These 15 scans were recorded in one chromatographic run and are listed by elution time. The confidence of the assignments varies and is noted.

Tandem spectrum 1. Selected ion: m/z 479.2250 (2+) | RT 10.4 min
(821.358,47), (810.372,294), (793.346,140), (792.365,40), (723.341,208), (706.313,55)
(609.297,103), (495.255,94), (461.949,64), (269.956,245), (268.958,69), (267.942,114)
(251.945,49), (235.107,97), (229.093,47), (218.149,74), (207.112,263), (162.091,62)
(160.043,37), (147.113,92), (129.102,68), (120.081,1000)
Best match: FSNNGGYAK
Certainty: 99%
Precursor error: +0.3 ppm
Observed mass: 956.435 Da
Fragment ions: 120.081 is imm(F); 129.102 is y1-18; 147.113 is y1; 207.112 is a2; 218.149 is y2; 229.093 is internal NN; 235.107 is b2; 495.255 is y5; 609.297 is y6; 706.313 is y7-17; 723.341 is y7; 792.365 is y8-18; 793.346 is y8-17; 810.372 is y8

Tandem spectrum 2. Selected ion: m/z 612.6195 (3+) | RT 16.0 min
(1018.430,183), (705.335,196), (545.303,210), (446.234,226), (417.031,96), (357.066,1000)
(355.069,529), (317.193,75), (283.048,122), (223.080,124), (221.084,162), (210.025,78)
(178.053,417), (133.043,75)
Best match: KAEEQETSDLC(+57.02)VEAAR
Certainty: 90%
Precursor error: -0.0 ppm
Observed mass: 1834.837 Da
Fragment ions: 133.043 is imm(C(cam)); 317.193 is y3; 446.234 is y4; 545.303 is y5; 705.335 is y6; 1018.430 is b9

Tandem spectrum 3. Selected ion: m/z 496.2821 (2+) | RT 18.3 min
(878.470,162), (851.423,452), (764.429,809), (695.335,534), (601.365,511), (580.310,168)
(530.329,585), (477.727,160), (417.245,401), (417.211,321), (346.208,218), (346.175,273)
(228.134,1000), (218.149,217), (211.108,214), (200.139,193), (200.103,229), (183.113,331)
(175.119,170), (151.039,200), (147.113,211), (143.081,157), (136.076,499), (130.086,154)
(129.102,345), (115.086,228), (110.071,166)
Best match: LNYALAQAK
Certainty: 99%
Precursor error: -0.2 ppm
Observed mass: 990.550 Da
Fragment ions: 129.102 is y1-18; 130.086 is y1-17; 136.076 is imm(Y); 147.113 is y1; 200.103 is internal AQ; 200.139 is a2; 211.108 is b2-17; 218.149 is y2; 228.134 is b2; 346.208 is y3; 417.245 is y4; 530.329 is y5; 601.365 is y6; 764.429 is y7; 878.470 is y8

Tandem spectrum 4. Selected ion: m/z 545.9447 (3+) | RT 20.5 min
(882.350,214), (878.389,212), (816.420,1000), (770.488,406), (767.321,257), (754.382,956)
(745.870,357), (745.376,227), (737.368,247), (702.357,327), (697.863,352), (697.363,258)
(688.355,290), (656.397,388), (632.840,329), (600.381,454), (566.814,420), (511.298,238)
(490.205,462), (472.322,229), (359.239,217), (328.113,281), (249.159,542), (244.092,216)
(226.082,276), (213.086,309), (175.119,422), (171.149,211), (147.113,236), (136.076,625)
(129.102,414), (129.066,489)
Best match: GANEDQNHGIQIALR
Certainty: 99%
Precursor error: -0.1 ppm
Observed mass: 1634.812 Da
Fragment ions: 129.066 is b2; 175.119 is y1; 226.082 is b3-17; 244.092 is internal NE; 359.239 is y3; 472.322 is y4; 511.298 is y9^2+; 566.814 is y10-17^2+; 600.381 is y5; 632.840 is y11^2+; 688.355 is y12-18^2+; 697.363 is y12^2+; 697.863 is y12^2+ M+1; 745.376 is y13-18^2+; 745.870 is y13-17^2+; 754.382 is y13^2+; 770.488 is y7

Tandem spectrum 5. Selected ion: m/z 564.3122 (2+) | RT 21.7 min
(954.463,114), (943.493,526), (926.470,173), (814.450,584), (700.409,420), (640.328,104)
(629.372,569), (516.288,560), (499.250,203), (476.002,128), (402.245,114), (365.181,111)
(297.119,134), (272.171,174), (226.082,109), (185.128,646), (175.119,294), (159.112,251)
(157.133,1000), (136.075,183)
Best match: ALENAINNLR
Certainty: 99%
Precursor error: +0.3 ppm
Observed mass: 1126.610 Da
Fragment ions: 157.133 is a2; 175.119 is y1; 185.128 is b2; 402.245 is y3; 499.250 is b5; 516.288 is y4; 629.372 is y5; 700.409 is y6; 814.450 is y7; 926.470 is y8-17; 943.493 is y8

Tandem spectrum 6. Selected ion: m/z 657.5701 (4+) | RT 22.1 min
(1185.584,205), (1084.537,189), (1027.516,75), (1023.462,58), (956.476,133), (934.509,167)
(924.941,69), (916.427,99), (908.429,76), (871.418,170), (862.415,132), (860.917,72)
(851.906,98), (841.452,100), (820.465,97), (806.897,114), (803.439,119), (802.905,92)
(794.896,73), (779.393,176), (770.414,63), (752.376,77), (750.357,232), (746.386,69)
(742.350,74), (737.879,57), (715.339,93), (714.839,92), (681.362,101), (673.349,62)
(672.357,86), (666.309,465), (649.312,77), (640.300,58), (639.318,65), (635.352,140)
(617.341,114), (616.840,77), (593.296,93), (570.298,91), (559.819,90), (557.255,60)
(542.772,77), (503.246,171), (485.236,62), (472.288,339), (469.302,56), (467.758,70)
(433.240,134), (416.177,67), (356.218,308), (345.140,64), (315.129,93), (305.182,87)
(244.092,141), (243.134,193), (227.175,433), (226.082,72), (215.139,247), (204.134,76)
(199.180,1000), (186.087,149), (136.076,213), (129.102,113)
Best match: KGSTEYIEDNEENALNGKYPLSR
Certainty: 99%
Precursor error: +0.1 ppm
Observed mass: 2626.251 Da
Fragment ions: 136.076 is imm(Y); 315.129 is internal ENA; 467.758 is y8^2+; 472.288 is y4; 485.236 is b5-18; 503.246 is b5; 559.819 is y10^2+; 616.840 is y11^2+; 617.341 is y5-18; 635.352 is y5; 666.309 is b6; 672.357 is y12-18^2+; 681.362 is y12^2+; 779.393 is b7; 802.905 is y14^2+; 803.439 is y7-17; 820.465 is y7; 851.906 is y15-17^2+; 908.429 is b8; 916.427 is y16-17^2+; 924.941 is y16^2+; 934.509 is y8; 1023.462 is b9

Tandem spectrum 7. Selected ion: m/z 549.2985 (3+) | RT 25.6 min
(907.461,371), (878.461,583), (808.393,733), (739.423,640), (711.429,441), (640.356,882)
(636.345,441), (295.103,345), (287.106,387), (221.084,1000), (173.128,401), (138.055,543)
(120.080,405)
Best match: RPLSWVVGDQGIYR
Certainty: 90%
Precursor error: +0.0 ppm
Observed mass: 1644.874 Da
Fragment ions: 636.345 is y5; 640.356 is b5; 711.429 is a6; 739.423 is b6; 808.393 is y7; 907.461 is y8

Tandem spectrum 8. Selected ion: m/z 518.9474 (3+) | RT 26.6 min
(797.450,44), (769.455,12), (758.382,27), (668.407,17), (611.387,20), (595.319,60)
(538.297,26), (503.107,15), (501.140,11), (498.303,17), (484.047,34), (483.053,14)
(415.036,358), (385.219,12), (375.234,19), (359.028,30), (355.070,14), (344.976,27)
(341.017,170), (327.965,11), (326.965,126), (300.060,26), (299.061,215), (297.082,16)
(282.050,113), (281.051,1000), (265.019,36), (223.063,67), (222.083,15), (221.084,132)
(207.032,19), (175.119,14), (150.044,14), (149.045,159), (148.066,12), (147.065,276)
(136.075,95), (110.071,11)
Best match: LRDLLGEYGYSLR
Certainty: 90%
Precursor error: +0.1 ppm
Observed mass: 1553.820 Da
Fragment ions: 136.075 is imm(Y); 175.119 is y1; 375.234 is y3; 385.219 is b3; 498.303 is b4; 538.297 is y4; 595.319 is y5; 611.387 is b5; 668.407 is b6; 758.382 is y6; 769.455 is a7; 797.450 is b7

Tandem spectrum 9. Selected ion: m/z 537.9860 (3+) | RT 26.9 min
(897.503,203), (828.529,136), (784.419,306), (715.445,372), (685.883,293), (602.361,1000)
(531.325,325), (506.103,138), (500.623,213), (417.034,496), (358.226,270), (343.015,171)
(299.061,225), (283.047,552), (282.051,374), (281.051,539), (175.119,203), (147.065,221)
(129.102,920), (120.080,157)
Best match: LKENVEALIADLKR
Certainty: 90%
Precursor error: +0.4 ppm
Observed mass: 1610.936 Da
Fragment ions: 175.119 is y1; 358.226 is y6^2+; 531.325 is y4; 602.361 is y5; 685.883 is y12^2+; 715.445 is y6; 784.419 is b7; 828.529 is y7; 897.503 is b8

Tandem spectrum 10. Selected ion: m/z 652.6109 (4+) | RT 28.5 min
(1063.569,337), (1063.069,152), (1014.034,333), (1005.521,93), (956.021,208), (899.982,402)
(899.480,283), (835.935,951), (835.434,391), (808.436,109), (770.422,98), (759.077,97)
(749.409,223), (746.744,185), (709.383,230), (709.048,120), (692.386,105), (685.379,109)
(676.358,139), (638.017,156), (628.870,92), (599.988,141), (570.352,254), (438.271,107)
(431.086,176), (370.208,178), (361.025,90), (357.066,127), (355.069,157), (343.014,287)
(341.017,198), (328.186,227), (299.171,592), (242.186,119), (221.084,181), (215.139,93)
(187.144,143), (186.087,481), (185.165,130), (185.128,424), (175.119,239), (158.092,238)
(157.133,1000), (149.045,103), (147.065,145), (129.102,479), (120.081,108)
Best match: ALNAIVDLKGDNEDQNVGIALLRR
Certainty: 90%
Precursor error: +0.2 ppm
Observed mass: 2606.414 Da
Fragment ions: 157.133 is a2; 158.092 is y1-17; 175.119 is y1; 185.128 is b2; 186.087 is internal NA; 242.186 is internal LK; 299.171 is b3; 328.186 is internal IVD; 370.208 is b4; 570.352 is y10^2+; 599.988 is y16^3+; 692.386 is y12^2+; 709.048 is y19^3+; 709.383 is y19^3+ M+1; 746.744 is y20^3+; 749.409 is y13^2+; 770.422 is y21^3+; 808.436 is y22^3+; 835.434 is y15^2+; 899.480 is y16^2+; 899.982 is y16^2+ M+1; 956.021 is y17^2+; 1063.069 is y19^2+; 1063.569 is y19^2+ M+1

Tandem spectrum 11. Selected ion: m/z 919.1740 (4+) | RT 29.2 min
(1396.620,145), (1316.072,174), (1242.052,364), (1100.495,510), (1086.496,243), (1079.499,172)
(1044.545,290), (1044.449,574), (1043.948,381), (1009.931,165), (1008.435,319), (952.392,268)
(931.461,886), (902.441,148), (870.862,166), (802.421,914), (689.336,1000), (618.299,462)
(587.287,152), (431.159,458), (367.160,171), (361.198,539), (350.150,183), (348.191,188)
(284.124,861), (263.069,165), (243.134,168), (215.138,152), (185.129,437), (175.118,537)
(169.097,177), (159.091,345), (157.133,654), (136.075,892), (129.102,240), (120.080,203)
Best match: AIYWNDDDKGTTYREEEIPADM(+15.99)LELAQEWR
Certainty: 90%
Precursor error: -0.3 ppm
Observed mass: 3672.667 Da
Fragment ions: 136.075 is imm(Y); 157.133 is a2; 159.091 is imm(W); 169.097 is internal PA; 175.118 is y1; 185.129 is b2; 215.138 is internal EI-28; 243.134 is internal EI; 263.069 is internal DM(+15.99); 284.124 is internal PAD; 348.191 is b3; 350.150 is internal YW; 361.198 is y2; 431.159 is internal PADM(+15.99); 587.287 is y9-18^2+; 618.299 is y4; 689.336 is y5; 802.421 is y6; 931.461 is y7; 1043.948 is b17^2+; 1044.449 is b17^2+ M+1; 1044.545 is y8; 1100.495 is b18^2+; 1242.052 is b21^2+

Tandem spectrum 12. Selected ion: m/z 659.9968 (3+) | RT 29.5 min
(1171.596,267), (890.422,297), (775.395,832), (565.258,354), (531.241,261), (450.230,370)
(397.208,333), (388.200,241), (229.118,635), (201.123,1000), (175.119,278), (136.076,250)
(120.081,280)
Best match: DIASSGIYPAIDPLDSTSR
Certainty: 90%
Precursor error: -0.3 ppm
Observed mass: 1976.969 Da
Fragment ions: 136.076 is imm(Y); 175.119 is y1; 201.123 is a2; 229.118 is b2; 388.200 is y7^2+; 397.208 is internal PAID; 450.230 is y4; 531.241 is b6; 565.258 is y5; 775.395 is y7; 890.422 is y8; 1171.596 is y11

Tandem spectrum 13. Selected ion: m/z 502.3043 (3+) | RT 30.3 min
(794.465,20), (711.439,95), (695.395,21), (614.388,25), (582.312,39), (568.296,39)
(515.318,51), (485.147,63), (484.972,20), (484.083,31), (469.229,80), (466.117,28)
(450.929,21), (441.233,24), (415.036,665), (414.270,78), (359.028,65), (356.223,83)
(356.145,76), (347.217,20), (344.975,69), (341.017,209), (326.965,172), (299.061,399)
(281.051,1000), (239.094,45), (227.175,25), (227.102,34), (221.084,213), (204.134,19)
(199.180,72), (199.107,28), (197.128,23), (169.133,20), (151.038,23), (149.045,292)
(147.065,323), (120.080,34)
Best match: IIPEELVPVTPLGK
Certainty: 45%
Competing matches: LIPEELVPVTPLGK (45%)
The I/L forms fit the peaks equally well.
Observed mass: 1503.891 Da
Fragment ions for the leading candidate: 199.180 is a2; 204.134 is y2; 227.175 is b2; 347.217 is y7-18^2+; 356.223 is y7^2+; 414.270 is y4; 515.318 is y5; 582.312 is b5; 614.388 is y6; 695.395 is b6; 711.439 is y7; 794.465 is b7

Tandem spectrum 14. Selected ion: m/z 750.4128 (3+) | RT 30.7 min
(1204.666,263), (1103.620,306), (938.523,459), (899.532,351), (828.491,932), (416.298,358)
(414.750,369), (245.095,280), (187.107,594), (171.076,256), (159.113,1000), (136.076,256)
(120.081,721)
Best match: SVTSPM(+15.99)SLIITGFAPVTDIRK
Certainty: 90%
Precursor error: +1.3 ppm
Observed mass: 2248.217 Da
Fragment ions: 120.081 is imm(F); 159.113 is a2; 187.107 is b2; 245.095 is internal PM(+15.99); 414.750 is y7^2+; 416.298 is y3; 828.491 is y7; 899.532 is y8; 1103.620 is y10; 1204.666 is y11

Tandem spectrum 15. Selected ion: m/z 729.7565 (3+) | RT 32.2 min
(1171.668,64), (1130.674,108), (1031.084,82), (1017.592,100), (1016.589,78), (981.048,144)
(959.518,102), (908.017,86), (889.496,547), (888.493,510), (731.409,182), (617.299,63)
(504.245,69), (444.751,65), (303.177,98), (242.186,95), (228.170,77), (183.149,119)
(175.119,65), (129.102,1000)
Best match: KVFDAAVLDVLKPIVFEQR
Certainty: 90%
Precursor error: +0.6 ppm
Observed mass: 2186.248 Da
Fragment ions: 175.119 is y1; 228.170 is b2; 303.177 is y2; 444.751 is y7^2+; 504.245 is internal VFEQ; 731.409 is b7; 888.493 is y7; 889.496 is y7 M+1; 959.518 is b9; 1016.589 is y8; 1171.668 is b11

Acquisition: The sample: material: biological traces on historical clothing; extract: SDS-PAGE single band, trypsin digest. Protease: trypsin. Mass spectrometer used: Orbitrap Astral.